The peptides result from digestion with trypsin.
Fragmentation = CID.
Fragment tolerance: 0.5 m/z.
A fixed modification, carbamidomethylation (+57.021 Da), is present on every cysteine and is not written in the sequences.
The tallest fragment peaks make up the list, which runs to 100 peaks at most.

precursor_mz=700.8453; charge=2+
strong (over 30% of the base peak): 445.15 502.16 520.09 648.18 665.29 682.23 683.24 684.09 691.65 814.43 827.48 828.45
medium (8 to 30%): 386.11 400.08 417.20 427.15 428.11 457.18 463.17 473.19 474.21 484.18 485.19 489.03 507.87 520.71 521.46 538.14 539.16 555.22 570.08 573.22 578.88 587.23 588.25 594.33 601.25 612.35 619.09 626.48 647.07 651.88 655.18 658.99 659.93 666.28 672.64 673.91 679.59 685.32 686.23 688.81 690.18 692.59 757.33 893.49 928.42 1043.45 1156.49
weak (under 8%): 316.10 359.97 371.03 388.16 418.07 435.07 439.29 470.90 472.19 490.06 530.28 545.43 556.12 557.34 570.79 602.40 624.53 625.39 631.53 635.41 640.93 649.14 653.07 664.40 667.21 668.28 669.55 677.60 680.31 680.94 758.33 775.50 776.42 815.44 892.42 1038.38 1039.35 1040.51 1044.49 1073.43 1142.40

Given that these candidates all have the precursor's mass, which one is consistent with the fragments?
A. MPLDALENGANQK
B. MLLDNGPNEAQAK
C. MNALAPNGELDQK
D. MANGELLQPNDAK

MLLDNGPNEAQAK (B).

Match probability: 99%
Marked peaks:
* 417.20 = y4
* 473.19 = b4
* 578.88 = y11^2
* 587.23 = b5
* 588.25 = b5 13C
* 635.41 = y12^2
* 691.65 = p-H2O^2
* 757.33 = y7
* 758.33 = y7 13C
* 814.43 = y8
* 815.44 = y8 13C
* 928.42 = y9
* 1038.38 = b10-NH3
* 1039.35 = b10-NH3 13C
* 1043.45 = y10
* 1044.49 = y10 13C
* 1156.49 = y11